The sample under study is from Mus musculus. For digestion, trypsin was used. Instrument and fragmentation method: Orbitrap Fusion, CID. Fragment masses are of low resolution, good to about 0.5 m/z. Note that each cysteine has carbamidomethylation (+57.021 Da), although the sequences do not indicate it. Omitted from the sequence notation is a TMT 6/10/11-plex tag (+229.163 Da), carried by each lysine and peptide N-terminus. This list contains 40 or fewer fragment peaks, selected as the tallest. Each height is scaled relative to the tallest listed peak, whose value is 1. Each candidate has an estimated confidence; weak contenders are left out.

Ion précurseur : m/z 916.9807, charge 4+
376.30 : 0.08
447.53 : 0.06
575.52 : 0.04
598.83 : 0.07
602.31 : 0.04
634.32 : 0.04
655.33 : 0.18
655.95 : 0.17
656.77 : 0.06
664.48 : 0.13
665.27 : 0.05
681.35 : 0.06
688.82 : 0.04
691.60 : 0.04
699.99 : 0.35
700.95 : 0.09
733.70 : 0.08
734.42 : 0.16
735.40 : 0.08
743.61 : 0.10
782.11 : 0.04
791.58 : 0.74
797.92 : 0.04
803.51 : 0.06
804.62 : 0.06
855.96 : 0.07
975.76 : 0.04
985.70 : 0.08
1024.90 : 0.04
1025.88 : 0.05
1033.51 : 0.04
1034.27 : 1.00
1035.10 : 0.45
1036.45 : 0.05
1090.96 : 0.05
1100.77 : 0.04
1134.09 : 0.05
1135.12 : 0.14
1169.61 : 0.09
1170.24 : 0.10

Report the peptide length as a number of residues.
Peptide length = 30 residues.

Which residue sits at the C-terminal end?
K (lysine).

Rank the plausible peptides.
{"VAPLATTEDSLASIPFIDEPTS[+79.9663]PSIDLQAK": "85%", "VAPLATTEDSLASIPFIDEPTSPS[+79.9663]IDLQAK": "10%"}
The fragments leave the site open.

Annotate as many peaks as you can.
376.30 = y1, 575.52 = y3, 803.51 = y5, 634.32 = y9²⁺, 797.92 = y12²⁺, 1034.27 = y16²⁺, 1134.09 = y18²⁺, 681.35 = b5, 699.99 = b12²⁺, 743.61 = b13²⁺, 664.48 = b11²⁺ or b5-NH3, 985.70 = y15²⁺ or y7-H2O, 1169.61 = y19²⁺ or y9-H3PO4